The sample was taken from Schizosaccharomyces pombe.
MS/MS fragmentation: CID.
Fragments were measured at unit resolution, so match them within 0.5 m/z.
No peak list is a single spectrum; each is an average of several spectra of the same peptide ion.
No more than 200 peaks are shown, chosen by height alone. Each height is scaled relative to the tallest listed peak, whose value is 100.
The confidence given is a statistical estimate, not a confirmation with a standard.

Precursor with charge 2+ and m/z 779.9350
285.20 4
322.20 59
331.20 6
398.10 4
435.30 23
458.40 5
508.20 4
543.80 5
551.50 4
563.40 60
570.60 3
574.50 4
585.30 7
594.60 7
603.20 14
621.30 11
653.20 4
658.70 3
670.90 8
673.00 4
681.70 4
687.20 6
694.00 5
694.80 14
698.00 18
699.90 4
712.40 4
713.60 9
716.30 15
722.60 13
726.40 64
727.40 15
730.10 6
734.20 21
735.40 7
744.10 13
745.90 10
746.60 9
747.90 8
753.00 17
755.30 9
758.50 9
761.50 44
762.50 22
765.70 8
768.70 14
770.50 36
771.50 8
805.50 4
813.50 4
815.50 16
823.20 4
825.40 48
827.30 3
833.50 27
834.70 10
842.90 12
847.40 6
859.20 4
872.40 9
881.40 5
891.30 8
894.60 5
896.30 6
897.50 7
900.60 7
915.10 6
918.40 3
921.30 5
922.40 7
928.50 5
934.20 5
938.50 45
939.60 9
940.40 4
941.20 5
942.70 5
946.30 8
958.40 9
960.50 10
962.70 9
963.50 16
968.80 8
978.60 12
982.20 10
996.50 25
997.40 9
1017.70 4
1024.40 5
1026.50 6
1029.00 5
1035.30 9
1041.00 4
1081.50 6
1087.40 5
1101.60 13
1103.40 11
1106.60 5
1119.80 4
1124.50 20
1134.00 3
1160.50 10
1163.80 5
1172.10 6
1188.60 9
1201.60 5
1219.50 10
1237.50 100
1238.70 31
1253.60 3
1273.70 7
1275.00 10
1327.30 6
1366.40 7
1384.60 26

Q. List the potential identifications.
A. AVLSSYIVYQIFR (very strong, 99%)

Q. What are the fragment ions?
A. 322.20 y2; 435.30 y3; 458.40 b5; 563.40 y4; 603.20 b6-H2O; 621.30 b6; 694.80 y11++; 716.30 b7-H2O; 726.40 y5; 727.40 y5 M+1; 734.20 b7; 770.50 parent-H2O++; 815.50 b8-H2O; 825.40 y6; 833.50 b8; 938.50 y7; 939.60 y7 M+1; 978.60 b9-H2O; 996.50 b9; 997.40 b9 M+1; 1101.60 y8; 1106.60 b10-H2O; 1124.50 b10; 1188.60 y9; 1219.50 b11-H2O; 1237.50 b11; 1238.70 b11 M+1; 1384.60 b12

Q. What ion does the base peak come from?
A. Identity of m/z 1237.50: b11 - the first 11 residues (AVLSSYIVYQI), charge 1+.

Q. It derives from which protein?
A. Probable delta-1-pyrroline-5-carboxylate dehydrogenase (SPBC24C6.04, O74766), residues 220 to 232.

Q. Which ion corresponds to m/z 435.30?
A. The peak at m/z 435.30 is assigned to y3, which represents the last 3 residues (IFR), charge 1+.